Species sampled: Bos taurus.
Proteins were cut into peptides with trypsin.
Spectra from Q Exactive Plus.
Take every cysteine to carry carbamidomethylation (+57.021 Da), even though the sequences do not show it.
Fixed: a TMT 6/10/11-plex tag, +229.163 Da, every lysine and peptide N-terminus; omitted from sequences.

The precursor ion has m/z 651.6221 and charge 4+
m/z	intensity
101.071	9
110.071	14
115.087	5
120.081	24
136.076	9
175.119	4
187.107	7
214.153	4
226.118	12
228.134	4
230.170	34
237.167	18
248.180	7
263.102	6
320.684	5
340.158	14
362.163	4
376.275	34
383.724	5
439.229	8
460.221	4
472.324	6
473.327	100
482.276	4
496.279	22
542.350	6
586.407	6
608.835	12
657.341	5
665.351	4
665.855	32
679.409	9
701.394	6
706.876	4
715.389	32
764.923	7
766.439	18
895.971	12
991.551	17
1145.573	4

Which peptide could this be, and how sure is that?
VVNHSPQPQNVVFDVQIPK (secure)

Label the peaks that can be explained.
101.071 -> imm(Q); 110.071 -> imm(H); 120.081 -> imm(F); 226.118 -> internal PQ; 228.134 -> internal VQ; 230.170 -> tag ion; 237.167 -> y2++; 263.102 -> internal FD; 340.158 -> internal PQN; 376.275 -> y1; 383.724 -> b5++; 439.229 -> internal PQNV; 473.327 -> y2; 496.279 -> b7++; 542.350 -> b3; 586.407 -> y3; 608.835 -> b9++; 657.341 -> b10-NH3++; 665.855 -> b10++; 679.409 -> b4; 706.876 -> b11-NH3++; 715.389 -> b11++; 764.923 -> b12++; 766.439 -> b5; 895.971 -> b14++; 991.551 -> b7

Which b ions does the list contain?
b3, b4, b5, b7, b9, b10, b11, b12 and b14.

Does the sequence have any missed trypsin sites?
No site was missed.

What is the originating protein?
Inter-alpha-trypsin inhibitor heavy chain 2 (ITIH2, A0AAA9RW75), residues 167 to 185.

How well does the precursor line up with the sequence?
Expected m/z 651.6232; deviation -1.7 ppm.